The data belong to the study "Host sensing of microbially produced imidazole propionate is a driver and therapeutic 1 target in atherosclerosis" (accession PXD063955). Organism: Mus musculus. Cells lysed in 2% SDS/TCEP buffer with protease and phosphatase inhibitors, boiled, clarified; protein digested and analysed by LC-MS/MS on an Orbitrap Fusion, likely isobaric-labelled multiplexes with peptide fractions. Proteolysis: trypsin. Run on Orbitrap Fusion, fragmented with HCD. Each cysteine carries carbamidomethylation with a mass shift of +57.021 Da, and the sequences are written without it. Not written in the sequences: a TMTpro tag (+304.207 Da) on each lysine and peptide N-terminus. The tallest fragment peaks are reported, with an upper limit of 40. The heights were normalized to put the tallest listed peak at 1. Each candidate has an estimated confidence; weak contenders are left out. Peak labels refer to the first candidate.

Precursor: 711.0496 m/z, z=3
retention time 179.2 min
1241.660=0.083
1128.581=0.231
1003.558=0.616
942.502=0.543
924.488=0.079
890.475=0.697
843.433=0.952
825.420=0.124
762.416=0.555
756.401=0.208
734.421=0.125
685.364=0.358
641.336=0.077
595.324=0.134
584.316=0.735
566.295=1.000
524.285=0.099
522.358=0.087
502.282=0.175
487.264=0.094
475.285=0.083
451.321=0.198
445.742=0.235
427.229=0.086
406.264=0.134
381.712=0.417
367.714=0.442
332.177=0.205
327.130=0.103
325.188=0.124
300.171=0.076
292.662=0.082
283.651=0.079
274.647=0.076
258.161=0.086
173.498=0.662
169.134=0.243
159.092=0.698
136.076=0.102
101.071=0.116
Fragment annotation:
* 487.264 = y5
* 584.316 = y6
* 292.662 = y6²⁺
* 685.364 = y7
* 756.401 = y8
* 843.433 = y9
* 942.502 = y10
* 1128.581 = y11
* 1241.660 = y12
* 406.264 = b1
* 566.295 = b2
* 762.416 = b4
* 890.475 = b5
* 1003.558 = b6
* 825.420 = y9-H2O
* 924.488 = y10-H2O
* 734.421 = a4
* 300.171 = internal LW
* 325.188 = internal PVQ
* 101.071 = Q immonium
* 159.092 = W immonium
Putative IDs:
  TCPVQLWVSATPPAGSR (99%)
Molecular formula: C88[13C]7H152N24[15N]2O27S | Theoretical neutral mass: 2130.1216 Da | Precursor mass error: +2.5 ppm | Explained intensity: 68% | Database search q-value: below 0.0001 | Precursor neutral mass: 2130.127 Da